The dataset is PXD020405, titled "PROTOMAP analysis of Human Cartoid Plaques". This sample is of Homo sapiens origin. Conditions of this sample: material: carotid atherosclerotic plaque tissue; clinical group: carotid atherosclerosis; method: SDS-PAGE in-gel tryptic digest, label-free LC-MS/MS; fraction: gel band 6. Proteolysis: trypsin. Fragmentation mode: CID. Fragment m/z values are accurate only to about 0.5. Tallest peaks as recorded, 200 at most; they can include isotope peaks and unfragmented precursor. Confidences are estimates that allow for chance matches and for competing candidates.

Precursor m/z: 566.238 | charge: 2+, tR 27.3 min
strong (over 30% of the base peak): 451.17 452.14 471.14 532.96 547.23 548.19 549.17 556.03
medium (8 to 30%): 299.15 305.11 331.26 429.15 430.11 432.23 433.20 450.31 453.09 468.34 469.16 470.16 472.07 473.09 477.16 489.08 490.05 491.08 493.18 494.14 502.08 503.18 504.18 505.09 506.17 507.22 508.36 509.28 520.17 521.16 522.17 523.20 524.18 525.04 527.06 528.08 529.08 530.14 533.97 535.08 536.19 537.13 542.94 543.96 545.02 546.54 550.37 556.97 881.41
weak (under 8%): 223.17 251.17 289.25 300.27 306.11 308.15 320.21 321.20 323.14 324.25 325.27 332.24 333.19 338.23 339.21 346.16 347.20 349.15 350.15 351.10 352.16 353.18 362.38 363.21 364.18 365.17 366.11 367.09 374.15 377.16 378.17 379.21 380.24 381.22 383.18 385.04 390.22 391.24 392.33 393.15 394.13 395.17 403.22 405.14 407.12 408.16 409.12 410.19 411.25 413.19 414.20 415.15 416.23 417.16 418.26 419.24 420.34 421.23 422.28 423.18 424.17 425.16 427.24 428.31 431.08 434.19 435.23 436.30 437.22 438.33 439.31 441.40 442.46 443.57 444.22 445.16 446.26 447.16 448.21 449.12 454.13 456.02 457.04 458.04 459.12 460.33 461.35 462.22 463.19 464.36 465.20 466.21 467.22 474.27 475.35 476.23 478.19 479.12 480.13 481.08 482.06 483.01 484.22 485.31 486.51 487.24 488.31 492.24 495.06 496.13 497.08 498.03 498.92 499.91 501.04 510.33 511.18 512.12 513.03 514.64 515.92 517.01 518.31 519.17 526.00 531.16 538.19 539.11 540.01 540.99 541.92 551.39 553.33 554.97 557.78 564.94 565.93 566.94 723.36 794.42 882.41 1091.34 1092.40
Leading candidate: SYSAC(pam)TTDGR
Match confidence: 40%
Alternative assignments: none
Precursor neutral mass: 1130.461 Da
Peak annotations: {"881.41": "y8", "448.21": "y4", "338.23": "b3", "409.12": "b4", "347.20": "y3", "251.17": "b2"}